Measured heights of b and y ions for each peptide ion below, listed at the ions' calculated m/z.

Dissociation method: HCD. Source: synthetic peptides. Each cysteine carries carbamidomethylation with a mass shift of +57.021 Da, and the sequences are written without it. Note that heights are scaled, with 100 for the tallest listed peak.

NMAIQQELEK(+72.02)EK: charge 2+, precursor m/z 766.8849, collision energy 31
147.113 (33.30%) y1 / 246.091 (93.80%) b2
276.155 (12.35%) y2 / 317.128 (100.00%) b3
424.224 (0.90%) y6^2+ / 430.212 (11.60%) b4
476.271 (32.37%) y3 / 552.283 (1.34%) y8^2+
558.270 (4.15%) b5 / 605.314 (19.21%) y4
608.825 (4.00%) y9^2+ / 644.343 (11.68%) y10^2+
686.329 (2.10%) b6 / 709.863 (2.93%) y11^2+
718.398 (19.98%) y5 / 815.372 (3.22%) b7
847.441 (20.35%) y6 / 928.456 (2.98%) b8
975.499 (26.90%) y7 / 1103.558 (34.47%) y8
1216.642 (38.89%) y9 / 1287.679 (26.98%) y10

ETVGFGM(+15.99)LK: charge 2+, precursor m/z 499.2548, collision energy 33
147.113 (12.54%) y1 / 231.098 (15.64%) b2
260.197 (14.98%) y2 / 306.165 (3.03%) y5^2+
330.166 (0.62%) b3 / 384.210 (4.82%) y7^2+
387.187 (0.89%) b4 / 407.232 (4.73%) y3
464.254 (53.86%) y4 / 534.256 (1.11%) b5
611.322 (24.55%) y5 / 668.344 (100.00%) y6
767.412 (25.39%) y7 / 868.460 (2.51%) y8

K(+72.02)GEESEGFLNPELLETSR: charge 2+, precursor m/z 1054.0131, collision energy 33
175.119 (13.96%) y1 / 258.145 (33.74%) b2
262.151 (6.59%) y2 / 363.199 (18.33%) y3
387.187 (39.60%) b3 / 492.241 (18.62%) y4
516.230 (13.18%) b4 / 603.262 (6.88%) b5
605.325 (100.00%) y5 / 718.409 (17.09%) y6
789.326 (3.88%) b7 / 936.395 (5.77%) b8
944.505 (79.74%) y8 / 1058.548 (35.42%) y9
1171.632 (21.78%) y10 / 1318.700 (7.81%) y11
1375.722 (21.61%) y12 / 1504.764 (7.81%) y13
1591.796 (7.49%) y14

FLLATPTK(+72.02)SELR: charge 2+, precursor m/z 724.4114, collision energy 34
175.119 (16.98%) y1 / 261.160 (49.98%) b2
288.203 (8.61%) y2 / 374.244 (12.57%) b3
417.246 (1.29%) y3 / 445.281 (2.45%) b4
451.751 (13.24%) y7^2+ / 502.275 (4.83%) y8^2+
504.278 (3.39%) y4 / 704.394 (4.91%) y5
805.441 (7.89%) y6 / 902.494 (100.00%) y7
1003.542 (41.55%) y8 / 1074.579 (50.49%) y9
1187.663 (31.57%) y10 / 1300.747 (2.53%) y11

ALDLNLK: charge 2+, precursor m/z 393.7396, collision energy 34
147.113 (41.14%) y1 / 185.128 (22.34%) b2
260.197 (43.31%) y2 / 300.155 (7.78%) b3
374.240 (31.23%) y3 / 487.324 (34.33%) y4
602.351 (100.00%) y5 / 715.435 (11.16%) y6

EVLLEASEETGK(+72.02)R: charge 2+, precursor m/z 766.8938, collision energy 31
175.119 (79.88%) y1 / 229.118 (100.00%) b2
342.202 (69.97%) b3 / 375.235 (8.68%) y2
432.257 (11.43%) y3 / 455.286 (6.41%) b4
475.233 (3.06%) y8^2+ / 533.304 (24.43%) y4
539.754 (2.37%) y9^2+ / 584.329 (0.56%) b5
652.838 (3.27%) y11^2+ / 662.347 (19.31%) y5
702.372 (41.99%) y12^2+ / 791.389 (14.87%) y6
878.421 (55.81%) y7 / 949.458 (93.95%) y8
1078.501 (75.83%) y9 / 1158.552 (1.56%) b11
1191.585 (24.95%) y10 / 1304.669 (8.86%) y11

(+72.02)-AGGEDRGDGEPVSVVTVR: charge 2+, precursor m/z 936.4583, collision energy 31
144.066 (1.71%) b1 / 175.119 (76.86%) y1
201.087 (5.59%) b2 / 258.108 (6.98%) b3
274.187 (6.42%) y2 / 375.235 (6.43%) y3
387.151 (3.19%) b4 / 444.178 (2.16%) b9^2+
474.303 (10.31%) y4 / 493.287 (2.61%) y9^2+
557.226 (8.79%) b11^2+ / 573.372 (4.22%) y5
579.312 (0.79%) y11^2+ / 658.279 (42.53%) b6
660.404 (6.30%) y6 / 685.873 (67.68%) y13^2+
699.810 (0.91%) b14^2+ / 715.301 (2.24%) b7
743.386 (50.59%) y14^2+ / 759.472 (3.02%) y7
830.328 (100.00%) b8 / 836.418 (1.95%) y16^2+
856.525 (52.54%) y8 / 864.929 (2.82%) y17^2+
887.349 (8.16%) b9 / 985.568 (4.78%) y9
1016.392 (39.06%) b10 / 1042.589 (77.59%) y10
1212.513 (6.68%) b12 / 1214.638 (6.34%) y12
1299.545 (7.64%) b13 / 1398.613 (15.56%) b14
1497.682 (3.42%) b15 / 1697.798 (6.36%) b17

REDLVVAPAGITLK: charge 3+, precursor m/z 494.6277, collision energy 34
147.113 (8.72%) y1 / 260.197 (3.54%) y2
286.151 (1.08%) b2 / 307.169 (0.71%) b5^2+
350.224 (42.60%) y7^2+ / 361.245 (13.15%) y3
385.742 (1.37%) y8^2+ / 392.222 (0.77%) b7^2+
401.178 (24.73%) b3 / 474.329 (1.77%) y4
514.262 (48.05%) b4 / 531.350 (16.02%) y5
602.387 (22.73%) y6 / 613.330 (100.00%) b5
699.440 (63.04%) y7 / 712.399 (53.03%) b6
770.477 (17.16%) y8 / 783.436 (19.24%) b7
869.545 (6.49%) y9